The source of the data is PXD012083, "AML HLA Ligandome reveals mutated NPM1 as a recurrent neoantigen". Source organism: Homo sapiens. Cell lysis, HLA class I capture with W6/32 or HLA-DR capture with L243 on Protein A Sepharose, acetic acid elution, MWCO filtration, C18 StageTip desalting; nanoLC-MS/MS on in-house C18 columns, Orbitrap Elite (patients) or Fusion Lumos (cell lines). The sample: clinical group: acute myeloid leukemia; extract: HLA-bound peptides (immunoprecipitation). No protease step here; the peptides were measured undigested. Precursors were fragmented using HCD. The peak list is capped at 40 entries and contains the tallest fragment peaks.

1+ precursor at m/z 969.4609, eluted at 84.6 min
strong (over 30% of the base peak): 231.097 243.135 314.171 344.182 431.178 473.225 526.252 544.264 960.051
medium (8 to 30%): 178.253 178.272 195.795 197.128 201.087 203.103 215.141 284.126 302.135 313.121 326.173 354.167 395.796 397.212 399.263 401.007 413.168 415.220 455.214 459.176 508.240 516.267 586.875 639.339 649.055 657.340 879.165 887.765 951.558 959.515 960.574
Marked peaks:
* 313.121 = y2 +MY
* 231.097 = b2 +TE
* 344.182 = b3 +L
* 473.225 = b4 +E
* 544.264 = b5 +A
* 657.340 = b6 +I
* 455.214 = b4-H2O
* 526.252 = b5-H2O
* 639.339 = b6-H2O
* 203.103 = a2
* 516.267 = a5
* 314.171 = internal-LEA
Rank 1: TELEAIMY (99%)
Mass error: +1.2 ppm
Bonds covered: 5 of 7
From protein: Peroxisomal multifunctional enzyme type 2 (HSD17B4, P51659)
Neutral mass: 968.454 Da
Order taken from the database: T1-E2, M7-Y8